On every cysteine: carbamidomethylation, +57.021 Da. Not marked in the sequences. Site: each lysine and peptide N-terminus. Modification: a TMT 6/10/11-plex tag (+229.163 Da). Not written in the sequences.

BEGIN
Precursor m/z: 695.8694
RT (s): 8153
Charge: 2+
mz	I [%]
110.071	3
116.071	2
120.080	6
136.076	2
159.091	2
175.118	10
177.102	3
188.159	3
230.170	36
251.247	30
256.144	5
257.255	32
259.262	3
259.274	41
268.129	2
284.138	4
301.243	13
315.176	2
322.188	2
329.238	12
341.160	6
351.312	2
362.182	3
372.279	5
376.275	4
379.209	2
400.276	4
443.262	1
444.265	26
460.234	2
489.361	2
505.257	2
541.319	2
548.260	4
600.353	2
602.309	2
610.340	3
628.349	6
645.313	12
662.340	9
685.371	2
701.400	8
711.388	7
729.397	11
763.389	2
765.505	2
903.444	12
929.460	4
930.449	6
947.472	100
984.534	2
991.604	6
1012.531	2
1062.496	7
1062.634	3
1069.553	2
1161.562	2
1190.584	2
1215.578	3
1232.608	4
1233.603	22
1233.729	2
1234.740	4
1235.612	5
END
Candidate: VDPSTPWGFR
Certainty: 99%
Competing matches: nothing close
Mods: only the fixed ones | Formula: C62[13C]4H96N15[15N]O17 | Intensity explained: 60% | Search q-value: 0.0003 | From protein: LIM domain-binding protein 3 (MGAL_10B071137, A0A8B6FJF6) | Residues: 13-22 | Taxon: Mytilus galloprovincialis
Annotated peaks:
120.080,F immonium
159.091,W immonium
175.118,y1
230.170,intact tag
256.144,int PW-CO
284.138,int PW
301.243,a1
322.188,y2
329.238,b1
341.160,int PWG
362.182,y3-NH3
379.209,y3
444.265,b2
541.319,b3
548.260,y4-NH3
600.353,a4
610.340,b4-H2O
628.349,b4
645.313,y5-NH3
662.340,y5
701.400,a5
711.388,b5-H2O
729.397,b5
763.389,y6
929.460,y8-H2O
930.449,y8-NH3
947.472,y8
984.534,a7
1012.531,b7
1062.496,y9
1069.553,b8

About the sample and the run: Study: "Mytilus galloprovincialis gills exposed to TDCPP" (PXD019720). The sample comes from Mytilus galloprovincialis. Experimental condition: run type: fraction series; material: gills; mixed conditions: control, solvent control (acetone) and TDCPP 10 µg/L at 7 and 28 days; extract: high pH reversed-phase peptide fraction; fraction: fraction 6. Proteolysis: trypsin. The peptides were measured on LTQ Orbitrap Elite.